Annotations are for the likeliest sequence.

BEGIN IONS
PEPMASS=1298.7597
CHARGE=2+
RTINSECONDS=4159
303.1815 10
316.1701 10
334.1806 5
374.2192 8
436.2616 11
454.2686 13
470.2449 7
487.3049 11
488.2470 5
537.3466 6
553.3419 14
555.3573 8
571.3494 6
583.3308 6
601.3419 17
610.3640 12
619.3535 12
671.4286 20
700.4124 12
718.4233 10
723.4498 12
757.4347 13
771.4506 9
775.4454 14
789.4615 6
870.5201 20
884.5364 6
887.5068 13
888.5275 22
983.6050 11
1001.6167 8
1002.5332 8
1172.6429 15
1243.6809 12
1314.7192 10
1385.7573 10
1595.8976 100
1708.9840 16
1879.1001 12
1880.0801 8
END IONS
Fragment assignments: y3 303.1815, b3-H2O 316.1701, b3 334.1806, y4 374.2192, y5 487.3049, b6-H2O 601.3419, b6 619.3535, y7 671.4286, b7-H2O 700.4124, b7 718.4233, b8-H2O 757.4347, b8 775.4454, b9-H2O 870.5201, y9 887.5068, b9 888.5275, b10-H2O 983.6050, b10 1001.6167, y10 1002.5332, y12 1172.6429, y13 1243.6809, y14 1314.7192, y15 1385.7573, y17 1595.8976, y18 1708.9840, y20 1879.1001
Hits:
1. FSVLTAVGLLPIAAAGIDTDAILAGAR	0.99
Calculated mass: 2595.4636 Da
Precursor error: +15.9 ppm
Explained intensity: 75%
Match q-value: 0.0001
Species: Brochothrix thermosphacta
Order not fixed by the main ion series: F1-V3, L4-A6, P11-I12, G16-I17, T19-D20, A21-I22, G25-R27

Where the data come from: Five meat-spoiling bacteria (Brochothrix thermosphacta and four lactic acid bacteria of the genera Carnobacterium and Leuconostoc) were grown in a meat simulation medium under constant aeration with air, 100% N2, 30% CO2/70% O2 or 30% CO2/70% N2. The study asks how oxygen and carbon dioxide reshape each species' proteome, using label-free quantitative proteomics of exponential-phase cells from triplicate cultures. Proteins were digested with trypsin. Fragmentation by HCD; spectra measured on Q Exactive HF-X.